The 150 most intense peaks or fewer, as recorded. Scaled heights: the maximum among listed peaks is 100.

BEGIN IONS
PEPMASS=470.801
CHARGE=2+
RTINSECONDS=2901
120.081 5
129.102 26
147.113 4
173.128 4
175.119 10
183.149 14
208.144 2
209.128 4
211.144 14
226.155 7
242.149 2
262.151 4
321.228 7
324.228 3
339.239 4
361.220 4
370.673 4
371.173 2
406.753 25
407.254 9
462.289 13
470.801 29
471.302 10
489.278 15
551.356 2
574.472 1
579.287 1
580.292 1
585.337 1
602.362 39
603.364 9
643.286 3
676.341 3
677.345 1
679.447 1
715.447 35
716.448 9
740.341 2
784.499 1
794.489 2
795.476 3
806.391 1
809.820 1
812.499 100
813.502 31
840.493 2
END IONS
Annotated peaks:
y1 +R	175.119
y2 +S	262.151
y3 +V	361.220
y4 +Q	489.278
y5 +L	602.362
y6 +L	715.447
y7 +P	812.499
y7++	406.753
b2 +KP	226.155
b3 +L	339.239
b6 +LQV	679.447
y5-NH3	585.337
y7-H2O	794.489
y7-NH3	795.476
b2-H2O	208.144
b2-NH3	209.128
b3-H2O	321.228
precursor-NH3++	462.289
precursor++	470.801
internal-PL-CO	183.149
internal-PL	211.144
internal-LQ	242.149
internal-PLL	324.228
internal-PLLQV	551.356
y7++ 13C	407.254
precursor++ 13C	471.302
y5 13C	603.364
y6 13C	716.448
y7 13C	813.502
Peptide call: KPLLQVSR (0.99)
Intensity explained: 87%
Cleavages seen: 7 of 7
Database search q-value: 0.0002
Protein: Myosin-9 (MYH9, P35579)
Species: Homo sapiens
Observed mass: 939.587 Da
Specificity: one end was not made by the enzyme
Order taken from the database: none

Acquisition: Sample from Homo sapiens. The sample: strain: MDA-MB-231; material: cell lysate; extract: RNA pull-down with biotinylated antisense probe, on-bead tryptic digest. The digesting enzyme was trypsin. MS instrument: Orbitrap Exploris 480 | fragmentation: HCD.